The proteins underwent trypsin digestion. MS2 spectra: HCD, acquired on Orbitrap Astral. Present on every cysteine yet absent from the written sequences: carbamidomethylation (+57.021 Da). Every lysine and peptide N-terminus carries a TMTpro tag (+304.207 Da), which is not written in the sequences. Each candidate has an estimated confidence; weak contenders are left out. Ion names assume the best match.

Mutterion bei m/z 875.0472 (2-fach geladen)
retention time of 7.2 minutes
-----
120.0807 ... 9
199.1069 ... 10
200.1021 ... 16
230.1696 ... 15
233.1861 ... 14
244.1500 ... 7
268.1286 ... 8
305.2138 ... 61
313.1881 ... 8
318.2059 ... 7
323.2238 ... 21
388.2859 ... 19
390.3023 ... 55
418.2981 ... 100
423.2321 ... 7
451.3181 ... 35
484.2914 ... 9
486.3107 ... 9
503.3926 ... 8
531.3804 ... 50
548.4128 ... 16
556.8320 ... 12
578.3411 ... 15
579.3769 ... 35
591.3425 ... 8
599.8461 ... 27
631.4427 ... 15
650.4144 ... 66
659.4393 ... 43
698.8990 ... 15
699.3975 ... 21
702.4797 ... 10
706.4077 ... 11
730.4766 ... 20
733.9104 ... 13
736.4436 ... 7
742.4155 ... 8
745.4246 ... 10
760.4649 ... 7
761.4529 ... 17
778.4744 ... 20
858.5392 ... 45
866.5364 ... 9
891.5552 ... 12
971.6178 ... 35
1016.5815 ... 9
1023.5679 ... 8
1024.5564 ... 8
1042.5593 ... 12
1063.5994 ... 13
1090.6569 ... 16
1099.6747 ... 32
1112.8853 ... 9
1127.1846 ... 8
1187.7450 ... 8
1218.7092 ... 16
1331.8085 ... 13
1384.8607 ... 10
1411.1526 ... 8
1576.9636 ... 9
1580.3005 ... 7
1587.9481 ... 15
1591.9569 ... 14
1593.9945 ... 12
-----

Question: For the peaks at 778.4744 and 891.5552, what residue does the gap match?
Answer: A gap of 113.0808 fits leucine or isoleucine (L/I), residue mass 113.0841.

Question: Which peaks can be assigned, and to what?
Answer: 451.3181 y1; 579.3769 y2; 650.4144 y3; 778.4744 y4; 891.5552 y5; 1090.6569 y7; 1218.7092 y8; 418.2981 b1; 531.3804 b2; 659.4393 b3; 730.4766 b4; 858.5392 b5; 971.6178 b6; 1099.6747 b7; 760.4649 y4-18; 761.4529 y4-17; 390.3023 a1; 631.4427 a3; 702.4797 a4; 866.5364 prec-17^2+; 200.1021 QA internal; 313.1881 LQA internal; 305.2138 whole tag

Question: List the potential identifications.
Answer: LLQAQLQAQK (0.99)

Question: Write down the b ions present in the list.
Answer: b1, b2, b3, b4, b5, b6 and b7.

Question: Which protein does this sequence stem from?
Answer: Pre-B-cell leukemia transcription factor-interacting protein 1 (PBXIP1, Q96AQ6), residues 284 to 293.

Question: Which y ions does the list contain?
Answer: y1, y2, y3, y4, y5, y7 and y8.

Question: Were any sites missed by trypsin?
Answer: None were missed.